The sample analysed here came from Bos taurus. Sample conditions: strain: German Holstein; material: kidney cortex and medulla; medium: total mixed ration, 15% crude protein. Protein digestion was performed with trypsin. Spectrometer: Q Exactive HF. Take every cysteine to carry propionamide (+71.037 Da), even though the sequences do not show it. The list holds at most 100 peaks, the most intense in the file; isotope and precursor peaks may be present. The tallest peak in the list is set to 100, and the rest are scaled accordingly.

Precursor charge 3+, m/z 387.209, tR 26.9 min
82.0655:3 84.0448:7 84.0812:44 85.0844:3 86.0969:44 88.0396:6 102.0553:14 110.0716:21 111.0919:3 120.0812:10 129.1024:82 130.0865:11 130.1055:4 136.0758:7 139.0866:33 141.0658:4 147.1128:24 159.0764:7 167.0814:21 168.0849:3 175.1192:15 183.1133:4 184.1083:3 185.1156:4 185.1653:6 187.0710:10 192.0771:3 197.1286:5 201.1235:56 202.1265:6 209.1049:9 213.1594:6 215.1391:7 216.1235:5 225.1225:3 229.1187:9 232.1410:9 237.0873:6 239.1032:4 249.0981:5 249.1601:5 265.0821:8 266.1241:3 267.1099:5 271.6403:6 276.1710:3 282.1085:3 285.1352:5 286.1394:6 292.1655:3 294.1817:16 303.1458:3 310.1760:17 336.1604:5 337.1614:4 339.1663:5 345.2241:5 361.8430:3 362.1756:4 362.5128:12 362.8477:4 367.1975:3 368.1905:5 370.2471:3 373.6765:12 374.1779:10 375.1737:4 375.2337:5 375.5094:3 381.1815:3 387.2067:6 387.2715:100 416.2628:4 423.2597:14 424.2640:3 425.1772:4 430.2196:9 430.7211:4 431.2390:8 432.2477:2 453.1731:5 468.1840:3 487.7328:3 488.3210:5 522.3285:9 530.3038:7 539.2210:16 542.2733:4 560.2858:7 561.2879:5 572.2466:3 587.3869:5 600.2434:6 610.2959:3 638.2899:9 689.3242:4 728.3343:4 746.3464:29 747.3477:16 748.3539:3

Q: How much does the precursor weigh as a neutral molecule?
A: In daltons, 1158.605, from (m/z − 1.00728) × 3.

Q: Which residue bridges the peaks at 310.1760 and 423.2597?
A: The separation is 113.0837, consistent with leucine or isoleucine (L/I) at residue mass 113.0841.

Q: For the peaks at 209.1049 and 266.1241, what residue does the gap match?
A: Between the peaks lies a gap of 57.0192, matching glycine (G), for which the residue mass is 57.0215.

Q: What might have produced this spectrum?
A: AHGASDVVLYK
How sure: almost certain

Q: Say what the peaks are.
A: 129.10 -> y1-H2O+ | 84.08 -> Imm-K-NH3 | 86.10 -> Imm-L/I | 147.11 -> y1+ | 110.07 -> Imm-H | 310.18 -> y2+ | 539.22 -> b6+ | 423.26 -> y3+ | 130.09 -> y1-NH3+ | 638.29 -> b7+ | 522.33 -> y4+ | 209.10 -> b2+ | 136.08 -> Imm-Y | 88.04 -> Imm-D | 387.21 -> p+++ | 130.11 -> y1-H2O+ 13C | 610.30 -> a7+ | 266.12 -> b3+ | 424.26 -> y3+ 13C | 292.17 -> y2-H2O+ | 85.08 -> Imm-K-NH3 13C

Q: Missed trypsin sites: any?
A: None present.

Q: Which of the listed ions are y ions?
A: y1, y2, y3 and y4.